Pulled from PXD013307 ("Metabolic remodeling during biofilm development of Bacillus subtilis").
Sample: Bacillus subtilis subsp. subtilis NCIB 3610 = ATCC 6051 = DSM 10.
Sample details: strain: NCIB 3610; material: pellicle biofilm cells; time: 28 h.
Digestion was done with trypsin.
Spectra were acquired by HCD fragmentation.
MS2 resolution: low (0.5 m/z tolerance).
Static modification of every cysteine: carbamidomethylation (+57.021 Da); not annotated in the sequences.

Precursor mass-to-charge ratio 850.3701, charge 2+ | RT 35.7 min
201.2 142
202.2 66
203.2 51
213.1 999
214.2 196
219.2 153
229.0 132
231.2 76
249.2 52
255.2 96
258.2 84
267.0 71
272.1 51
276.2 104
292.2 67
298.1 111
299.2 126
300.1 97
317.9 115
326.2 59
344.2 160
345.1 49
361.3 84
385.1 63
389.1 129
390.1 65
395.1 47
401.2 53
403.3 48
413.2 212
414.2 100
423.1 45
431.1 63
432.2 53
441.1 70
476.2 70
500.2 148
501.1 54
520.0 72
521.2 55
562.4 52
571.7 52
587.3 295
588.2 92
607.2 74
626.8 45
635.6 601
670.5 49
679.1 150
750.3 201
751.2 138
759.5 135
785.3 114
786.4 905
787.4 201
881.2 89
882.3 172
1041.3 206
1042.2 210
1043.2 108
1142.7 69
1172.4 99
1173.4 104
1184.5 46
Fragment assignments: y2 +EK at 276.2, y4 +SH at 500.2, y5 +S at 587.3, y6 +Y at 750.3, y7 +M at 881.2, y7(2+) at 441.1, y8 +C at 1041.3, y9 +M at 1172.4, y10(2+) +P at 635.6, b2 +IV at 213.1, b3 +M at 344.2, b4 +S at 431.1, y2-H2O at 258.2, b3-H2O at 326.2, a4 at 403.3, y3 or b4-H2O at 413.2, y4 isotope at 501.1, y5 isotope at 588.2
Best candidate: IVMSPMCMYSSHEK (99%)
Modified residues: only the fixed ones
Molecular formula: C71H114N18O22S4
Mass error: +1.1 ppm
Matched intensity: 41%
Bond coverage: 10 of 13
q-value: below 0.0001
Precursor neutral mass: 1698.726 Da
Residues whose order the peaks leave open: I1-V2, S11-H12, E13-K14